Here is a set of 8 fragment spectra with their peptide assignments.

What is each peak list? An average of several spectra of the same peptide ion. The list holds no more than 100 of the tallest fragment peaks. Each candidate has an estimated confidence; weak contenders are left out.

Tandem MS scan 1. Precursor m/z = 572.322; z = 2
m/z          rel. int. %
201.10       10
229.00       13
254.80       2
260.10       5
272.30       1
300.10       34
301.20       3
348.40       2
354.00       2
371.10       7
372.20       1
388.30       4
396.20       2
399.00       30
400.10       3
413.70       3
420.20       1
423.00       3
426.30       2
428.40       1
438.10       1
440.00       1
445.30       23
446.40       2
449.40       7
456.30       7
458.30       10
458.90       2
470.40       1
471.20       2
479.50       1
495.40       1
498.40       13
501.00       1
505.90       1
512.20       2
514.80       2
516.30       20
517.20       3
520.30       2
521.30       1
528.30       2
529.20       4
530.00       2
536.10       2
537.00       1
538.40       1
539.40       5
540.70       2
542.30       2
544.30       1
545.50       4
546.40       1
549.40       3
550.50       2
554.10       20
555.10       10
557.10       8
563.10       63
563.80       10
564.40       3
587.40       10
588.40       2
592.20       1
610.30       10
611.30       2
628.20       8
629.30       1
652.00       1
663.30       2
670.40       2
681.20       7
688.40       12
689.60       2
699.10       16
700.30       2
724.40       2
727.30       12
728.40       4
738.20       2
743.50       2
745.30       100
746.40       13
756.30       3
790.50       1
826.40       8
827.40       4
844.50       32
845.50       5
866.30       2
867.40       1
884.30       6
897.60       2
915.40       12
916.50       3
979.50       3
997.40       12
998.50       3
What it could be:
* DLAVGTAAGQIK	high
Mods: none
Peak annotations:
| m/z | ion |
|---|---|
| 260.10 | y2 |
| 388.30 | y3 |
| 445.30 | y4 |
| 516.30 | y5 |
| 587.40 | y6 |
| 688.40 | y7 |
| 745.30 | y8 |
| 844.50 | y9 |
| 915.40 | y10 |
| 458.30 | y10²⁺ |
| 229.00 | b2 |
| 300.10 | b3 |
| 399.00 | b4 |
| 456.30 | b5 |
| 557.10 | b6 |
| 628.20 | b7 |
| 699.10 | b8 |
| 756.30 | b9 |
| 884.30 | b10 |
| 997.40 | b11 |
| 727.30 | y8-H2O |
| 826.40 | y9-H2O |
| 610.30 | b7-H2O |
| 681.20 | b8-H2O |
| 866.30 | b10-H2O |
| 979.50 | b11-H2O |
| 201.10 | a2 |
| 529.20 | a6 |
| 563.10 | precursor-H2O²⁺ |
| 400.10 | b4 M+1 |
| 446.40 | y4 M+1 |
| 517.20 | y5 M+1 |
| 588.40 | y6 M+1 |
| 611.30 | b7-H2O M+1 |
| 629.30 | b7 M+1 |
| 689.60 | y7 M+1 |
| 728.40 | y8-H2O M+1 |
| 746.40 | y8 M+1 |
| 845.50 | y9 M+1 |
| 916.50 | y10 M+1 |
| 998.50 | b11 M+1 |

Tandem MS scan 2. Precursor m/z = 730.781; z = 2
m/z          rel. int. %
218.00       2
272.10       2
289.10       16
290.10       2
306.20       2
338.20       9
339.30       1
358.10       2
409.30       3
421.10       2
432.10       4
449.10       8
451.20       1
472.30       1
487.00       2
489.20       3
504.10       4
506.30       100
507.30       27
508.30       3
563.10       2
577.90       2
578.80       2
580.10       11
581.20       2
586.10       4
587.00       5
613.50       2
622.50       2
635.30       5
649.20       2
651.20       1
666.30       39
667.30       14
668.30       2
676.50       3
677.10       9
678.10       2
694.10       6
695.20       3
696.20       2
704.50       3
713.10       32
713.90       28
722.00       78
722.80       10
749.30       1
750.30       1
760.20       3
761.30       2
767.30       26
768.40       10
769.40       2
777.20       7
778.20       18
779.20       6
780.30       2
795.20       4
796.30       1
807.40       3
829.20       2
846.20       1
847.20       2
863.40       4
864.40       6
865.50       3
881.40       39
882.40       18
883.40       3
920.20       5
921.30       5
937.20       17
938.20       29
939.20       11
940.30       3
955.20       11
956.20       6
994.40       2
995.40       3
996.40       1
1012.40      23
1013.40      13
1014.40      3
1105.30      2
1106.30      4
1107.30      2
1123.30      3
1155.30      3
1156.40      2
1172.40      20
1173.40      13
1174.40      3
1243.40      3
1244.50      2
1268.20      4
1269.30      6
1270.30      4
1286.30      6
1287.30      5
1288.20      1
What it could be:
* C(cam)GAC(cam)MNTC(cam)PAYR	high
Mods: carbamidomethylation on C1, carbamidomethylation on C4 and carbamidomethylation on C8
Peak annotations:
| m/z | ion |
|---|---|
| 338.20 | y2 |
| 409.30 | y3 |
| 506.30 | y4 |
| 666.30 | y5 |
| 767.30 | y6 |
| 881.40 | y7 |
| 1012.40 | y8 |
| 1172.40 | y9 |
| 1243.40 | y10 |
| 289.10 | b3 |
| 449.10 | b4 |
| 580.10 | b5 |
| 694.10 | b6 |
| 795.20 | b7 |
| 955.20 | b8 |
| 1123.30 | b10 |
| 1286.30 | b11 |
| 489.20 | y4-NH3 |
| 863.40 | y7-H2O |
| 864.40 | y7-NH3 |
| 995.40 | y8-NH3 |
| 677.10 | b6-NH3 |
| 777.20 | b7-H2O |
| 778.20 | b7-NH3 |
| 937.20 | b8-H2O |
| 938.20 | b8-NH3 |
| 1105.30 | b10-H2O |
| 1106.30 | b10-NH3 |
| 1269.30 | b11-NH3 |
| 722.00 | precursor-H2O²⁺ |
| 507.30 | y4 M+1 |
| 581.20 | b5 M+1 |
| 667.30 | y5 M+1 |
| 678.10 | b6-NH3 M+1 |
| 695.20 | b6 M+1 |
| 768.40 | y6 M+1 |
| 779.20 | b7-NH3 M+1 |
| 796.30 | b7 M+1 |
| 865.50 | y7-NH3 M+1 |
| 882.40 | y7 M+1 |
| 939.20 | b8-NH3 M+1 |
| 956.20 | b8 M+1 |
| 996.40 | y8-NH3 M+1 |
| 1013.40 | y8 M+1 |
| 1107.30 | b10-NH3 M+1 |
| 1173.40 | y9 M+1 |
| 1244.50 | y10 M+1 |
| 1270.30 | b11-NH3 M+1 |
| 1287.30 | b11 M+1 |

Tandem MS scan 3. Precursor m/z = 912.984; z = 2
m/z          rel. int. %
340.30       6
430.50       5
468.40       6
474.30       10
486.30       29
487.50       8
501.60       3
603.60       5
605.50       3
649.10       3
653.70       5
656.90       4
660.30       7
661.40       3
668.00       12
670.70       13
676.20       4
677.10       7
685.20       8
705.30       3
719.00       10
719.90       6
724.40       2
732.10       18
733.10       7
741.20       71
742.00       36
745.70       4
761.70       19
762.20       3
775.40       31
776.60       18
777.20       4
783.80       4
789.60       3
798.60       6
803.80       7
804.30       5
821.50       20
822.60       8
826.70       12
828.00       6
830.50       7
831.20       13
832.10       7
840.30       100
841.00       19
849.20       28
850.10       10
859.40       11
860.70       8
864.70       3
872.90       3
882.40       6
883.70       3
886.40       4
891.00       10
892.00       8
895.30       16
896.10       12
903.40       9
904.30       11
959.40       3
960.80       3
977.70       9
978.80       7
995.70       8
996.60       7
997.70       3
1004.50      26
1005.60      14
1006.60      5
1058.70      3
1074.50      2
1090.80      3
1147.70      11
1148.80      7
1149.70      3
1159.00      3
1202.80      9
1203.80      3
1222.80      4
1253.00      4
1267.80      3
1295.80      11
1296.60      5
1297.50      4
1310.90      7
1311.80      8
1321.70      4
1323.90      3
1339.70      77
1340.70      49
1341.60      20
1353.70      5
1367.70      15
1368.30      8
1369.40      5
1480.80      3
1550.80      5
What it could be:
* GATDIGYGLRPTHPLEK	high
Mods: none
Peak annotations:
| m/z | ion |
|---|---|
| 486.30 | y4 |
| 724.40 | y6 |
| 821.50 | y7 |
| 977.70 | y8 |
| 1147.70 | y10 |
| 1367.70 | y12 |
| 1480.80 | y13 |
| 741.20 | y13²⁺ |
| 849.20 | y15²⁺ |
| 1004.50 | b10 |
| 1339.70 | b13 |
| 719.00 | b14²⁺ |
| 775.40 | b15²⁺ |
| 732.10 | y13-H2O²⁺ |
| 660.30 | b7-H2O |
| 830.50 | b9-H2O |
| 1321.70 | b13-H2O |
| 840.30 | b16²⁺ or y15-H2O²⁺ |
| 904.30 | precursor-H2O²⁺ |
| 661.40 | b7-H2O M+1 |
| 822.60 | y7 M+1 |
| 978.80 | y8 M+1 |
| 1005.60 | b10 M+1 |
| 1148.80 | y10 M+1 |
| 1340.70 | b13 M+1 |

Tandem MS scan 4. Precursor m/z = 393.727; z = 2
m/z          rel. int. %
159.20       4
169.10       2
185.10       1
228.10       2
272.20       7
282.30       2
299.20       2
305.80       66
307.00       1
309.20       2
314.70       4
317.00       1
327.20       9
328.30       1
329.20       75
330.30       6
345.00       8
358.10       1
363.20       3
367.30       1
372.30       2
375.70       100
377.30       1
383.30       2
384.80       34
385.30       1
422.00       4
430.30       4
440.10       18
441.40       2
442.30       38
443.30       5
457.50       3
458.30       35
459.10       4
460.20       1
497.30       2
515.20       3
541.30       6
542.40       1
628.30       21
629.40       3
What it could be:
* ASSVLGPR	high
Mods: none
Peak annotations:
| m/z | ion |
|---|---|
| 272.20 | y2 |
| 329.20 | y3 |
| 442.30 | y4 |
| 541.30 | y5 |
| 628.30 | y6 |
| 314.70 | y6²⁺ |
| 159.20 | b2 |
| 345.00 | b4 |
| 458.30 | b5 |
| 515.20 | b6 |
| 228.10 | b3-H2O |
| 327.20 | b4-H2O |
| 440.10 | b5-H2O |
| 497.30 | b6-H2O |
| 430.30 | a5 |
| 384.80 | precursor-H2O²⁺ |
| 443.30 | y4 M+1 |
| 459.10 | b5 M+1 |
| 542.40 | y5 M+1 |
| 629.40 | y6 M+1 |

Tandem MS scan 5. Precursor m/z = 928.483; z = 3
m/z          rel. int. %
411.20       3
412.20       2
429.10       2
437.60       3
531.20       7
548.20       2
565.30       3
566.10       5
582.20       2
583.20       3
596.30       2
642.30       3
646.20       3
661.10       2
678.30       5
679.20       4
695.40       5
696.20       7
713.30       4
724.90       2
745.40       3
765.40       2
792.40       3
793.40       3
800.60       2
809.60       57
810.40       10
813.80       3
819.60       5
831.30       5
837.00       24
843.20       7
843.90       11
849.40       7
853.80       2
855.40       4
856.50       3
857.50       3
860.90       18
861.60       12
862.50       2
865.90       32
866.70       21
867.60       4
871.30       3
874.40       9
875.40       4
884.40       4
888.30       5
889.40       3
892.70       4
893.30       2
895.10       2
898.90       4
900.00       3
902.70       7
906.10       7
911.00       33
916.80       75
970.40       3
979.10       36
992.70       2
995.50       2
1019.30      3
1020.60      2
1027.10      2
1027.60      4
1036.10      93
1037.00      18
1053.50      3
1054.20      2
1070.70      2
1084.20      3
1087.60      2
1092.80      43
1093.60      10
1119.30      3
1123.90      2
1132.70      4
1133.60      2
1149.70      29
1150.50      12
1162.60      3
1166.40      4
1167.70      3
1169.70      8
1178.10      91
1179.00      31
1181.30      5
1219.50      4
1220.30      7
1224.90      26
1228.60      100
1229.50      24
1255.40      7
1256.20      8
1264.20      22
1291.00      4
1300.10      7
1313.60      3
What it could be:
* ANAATGNLNILLPMVTSLDEVDEARR	high
Mods: none
Peak annotations:
| m/z | ion |
|---|---|
| 531.20 | y4 |
| 745.40 | y6 |
| 874.40 | y7 |
| 809.60 | y14²⁺ |
| 865.90 | y15²⁺ |
| 979.10 | y17²⁺ |
| 1036.10 | y18²⁺ |
| 1092.80 | y19²⁺ |
| 1178.10 | y21²⁺ |
| 1228.60 | y22²⁺ |
| 1264.20 | y23²⁺ |
| 713.30 | b8 |
| 1053.50 | b11 |
| 860.90 | y24-H2O³⁺ |
| 411.20 | b5-H2O |
| 1149.70 | y20²⁺ or b12-NH3 |
| 875.40 | y7 M+1 |

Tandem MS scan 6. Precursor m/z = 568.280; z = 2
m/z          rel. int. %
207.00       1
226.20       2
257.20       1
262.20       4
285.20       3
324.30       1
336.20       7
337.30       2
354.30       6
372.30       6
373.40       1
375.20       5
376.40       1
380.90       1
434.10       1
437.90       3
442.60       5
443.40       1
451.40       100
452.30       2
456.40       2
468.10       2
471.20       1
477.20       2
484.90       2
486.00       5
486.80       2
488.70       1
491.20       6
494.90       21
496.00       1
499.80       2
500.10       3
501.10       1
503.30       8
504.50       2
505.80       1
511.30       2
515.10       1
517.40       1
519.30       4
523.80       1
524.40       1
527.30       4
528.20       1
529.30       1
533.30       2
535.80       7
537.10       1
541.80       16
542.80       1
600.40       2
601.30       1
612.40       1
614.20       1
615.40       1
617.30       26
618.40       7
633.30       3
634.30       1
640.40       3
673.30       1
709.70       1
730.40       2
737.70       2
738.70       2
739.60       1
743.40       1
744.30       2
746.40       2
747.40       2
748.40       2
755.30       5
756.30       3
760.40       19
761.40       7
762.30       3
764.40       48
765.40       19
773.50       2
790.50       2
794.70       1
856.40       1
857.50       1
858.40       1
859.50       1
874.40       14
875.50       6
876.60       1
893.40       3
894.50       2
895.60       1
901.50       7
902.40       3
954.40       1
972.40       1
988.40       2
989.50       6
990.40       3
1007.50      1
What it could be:
* FSHFNGALDK	high
Mods: none
Peak annotations:
| m/z | ion |
|---|---|
| 262.20 | y2 |
| 375.20 | y3 |
| 503.30 | y5 |
| 617.30 | y6 |
| 764.40 | y7 |
| 901.50 | y8 |
| 451.40 | y8²⁺ |
| 494.90 | y9²⁺ |
| 372.30 | b3 |
| 519.30 | b4 |
| 633.30 | b5 |
| 761.40 | b7 |
| 874.40 | b8 |
| 989.50 | b9 |
| 600.40 | y6-NH3 |
| 747.40 | y7-NH3 |
| 354.30 | b3-H2O |
| 491.20 | a4 |
| 373.40 | b3 M+1 |
| 376.40 | y3 M+1 |
| 618.40 | y6 M+1 |
| 634.30 | b5 M+1 |
| 762.30 | b7 M+1 |
| 765.40 | y7 M+1 |
| 875.50 | b8 M+1 |
| 902.40 | y8 M+1 |
| 990.40 | b9 M+1 |

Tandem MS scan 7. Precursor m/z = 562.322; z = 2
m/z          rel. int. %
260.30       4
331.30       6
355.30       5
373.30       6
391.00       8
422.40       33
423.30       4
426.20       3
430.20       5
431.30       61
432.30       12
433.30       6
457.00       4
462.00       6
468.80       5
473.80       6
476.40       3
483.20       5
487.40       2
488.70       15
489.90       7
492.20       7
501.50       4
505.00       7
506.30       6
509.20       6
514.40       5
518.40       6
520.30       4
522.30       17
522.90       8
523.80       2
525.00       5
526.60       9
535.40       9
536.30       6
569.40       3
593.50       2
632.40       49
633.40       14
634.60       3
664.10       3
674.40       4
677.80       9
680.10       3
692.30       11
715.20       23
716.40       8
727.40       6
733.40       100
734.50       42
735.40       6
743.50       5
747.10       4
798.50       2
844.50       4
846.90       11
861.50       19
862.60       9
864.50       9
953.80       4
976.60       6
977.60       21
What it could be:
* FDKTTVTALK	high
Mods: none
Peak annotations:
| m/z | ion |
|---|---|
| 260.30 | y2 |
| 331.30 | y3 |
| 632.40 | y6 |
| 733.40 | y7 |
| 861.50 | y8 |
| 431.30 | y8²⁺ |
| 976.60 | y9 |
| 488.70 | y9²⁺ |
| 492.20 | b4 |
| 692.30 | b6 |
| 864.50 | b8 |
| 977.60 | b9 |
| 844.50 | y8-NH3 |
| 422.40 | y8-H2O²⁺ |
| 674.40 | b6-H2O |
| 633.40 | y6 M+1 |
| 734.50 | y7 M+1 |
| 862.60 | y8 M+1 |

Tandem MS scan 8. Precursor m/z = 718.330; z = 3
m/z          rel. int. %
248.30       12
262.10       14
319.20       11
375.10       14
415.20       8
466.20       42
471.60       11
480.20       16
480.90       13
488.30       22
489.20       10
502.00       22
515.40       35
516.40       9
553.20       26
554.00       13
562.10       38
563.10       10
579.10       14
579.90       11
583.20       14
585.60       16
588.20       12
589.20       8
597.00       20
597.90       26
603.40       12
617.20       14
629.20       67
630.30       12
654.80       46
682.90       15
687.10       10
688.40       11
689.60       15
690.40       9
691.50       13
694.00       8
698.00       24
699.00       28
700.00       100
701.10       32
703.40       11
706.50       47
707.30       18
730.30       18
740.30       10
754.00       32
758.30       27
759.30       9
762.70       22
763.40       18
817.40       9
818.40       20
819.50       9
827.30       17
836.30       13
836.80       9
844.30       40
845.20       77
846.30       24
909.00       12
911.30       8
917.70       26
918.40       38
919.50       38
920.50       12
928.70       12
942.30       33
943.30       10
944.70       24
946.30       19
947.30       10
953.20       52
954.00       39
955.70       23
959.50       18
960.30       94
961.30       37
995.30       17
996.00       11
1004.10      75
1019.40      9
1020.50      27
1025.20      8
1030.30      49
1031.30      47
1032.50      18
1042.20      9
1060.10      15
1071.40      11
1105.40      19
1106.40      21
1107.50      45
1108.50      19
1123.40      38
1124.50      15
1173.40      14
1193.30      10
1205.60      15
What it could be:
* DEMKLINDAYDSEYFATK	high
Mods: none
Peak annotations:
| m/z | ion |
|---|---|
| 319.20 | y3 |
| 466.20 | y4 |
| 629.20 | y5 |
| 758.30 | y6 |
| 845.20 | y7 |
| 960.30 | y8 |
| 1123.40 | y9 |
| 562.10 | y9²⁺ |
| 597.90 | y10²⁺ |
| 1019.40 | y17²⁺ |
| 617.20 | b5 |
| 730.30 | b6 |
| 480.20 | b8²⁺ |
| 1030.30 | b9 |
| 515.40 | b9²⁺ |
| 654.80 | b11²⁺ |
| 762.70 | b13²⁺ |
| 917.70 | b15²⁺ |
| 953.20 | b16²⁺ |
| 1004.10 | b17²⁺ |
| 827.30 | b7-NH3 or y7-H2O |
| 844.30 | b7 or b14²⁺ |
| 942.30 | b8-NH3 or y8-H2O |
| 630.30 | y5 M+1 |
| 759.30 | y6 M+1 |
| 846.30 | y7 M+1 |
| 961.30 | y8 M+1 |
| 1124.50 | y9 M+1 |

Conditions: The sample comes from Escherichia coli. The experiment used CID for fragmentation. Expect fragment mass errors of up to 0.5 m/z.